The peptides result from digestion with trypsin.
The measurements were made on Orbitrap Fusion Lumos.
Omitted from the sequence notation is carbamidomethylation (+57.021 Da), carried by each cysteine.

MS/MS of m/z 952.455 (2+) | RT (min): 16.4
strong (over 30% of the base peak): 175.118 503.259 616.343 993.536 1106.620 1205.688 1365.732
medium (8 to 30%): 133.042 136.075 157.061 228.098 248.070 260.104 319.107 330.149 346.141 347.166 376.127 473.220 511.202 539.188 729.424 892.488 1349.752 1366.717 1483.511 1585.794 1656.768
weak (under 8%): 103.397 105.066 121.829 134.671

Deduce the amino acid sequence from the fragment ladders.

The precursor sits at m/z 952.455 with charge 2+, so the neutral mass is 1902.895 Da.

y ions read from the C-terminal end; the starting point is water plus a proton (19.018):
y1 175.118: +156.100 = R
y3 347.166: +172.048 = a gap that fits D + G (order open)
y? 503.259: +156.093 = a gap that fits R, or G + V (order open)
y? 616.343: +113.084 = L/I
y? 729.424: +113.081 = L/I
y? 892.488: +163.064 = Y
y? 993.536: +101.048 = T
y? 1106.620: +113.084 = L/I
y? 1205.688: +99.068 = V
y? 1365.732: +160.044 = C(+57.02)
Between the last y ion and the whole peptide (MH+): 538.17 = a gap that this step does not resolve

b ladder, starting at 1.007 for a proton, read from the N-terminus:
b2 248.070: +247.063 = a gap that fits C(+57.02) + S (order open)
b3 319.107: +71.037 = A
b4 376.127: +57.020 = G
b5 539.188: +163.061 = Y

Putting the steps together: [gap 247.063]AGYCVLTYLL[gap 156.093][gap 172.048]R. This is not a full sequence. L is written for L/I.

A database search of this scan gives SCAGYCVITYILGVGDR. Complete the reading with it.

The gap of 247.063 is SC[Carbamidomethyl], calculated 247.063.
The gap of 156.093 is GV, calculated 156.090.
The gap of 172.048 is GD, calculated 172.048.
Total: 1902.897 Da calculated, 1902.895 Da from the precursor.

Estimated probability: 0.99
Ion assignments: 133.042 imm C(cam), 136.075 imm Y, 175.118 y1, 248.070 b2, 260.104 internal-CV, 319.107 b3, 347.166 y3, 376.127 b4, 503.259 y5, 539.188 b5, 616.343 y6, 729.424 y7, 892.488 y8, 993.536 y9, 1106.620 y10, 1205.688 y11, 1365.732 y12, 1585.794 y14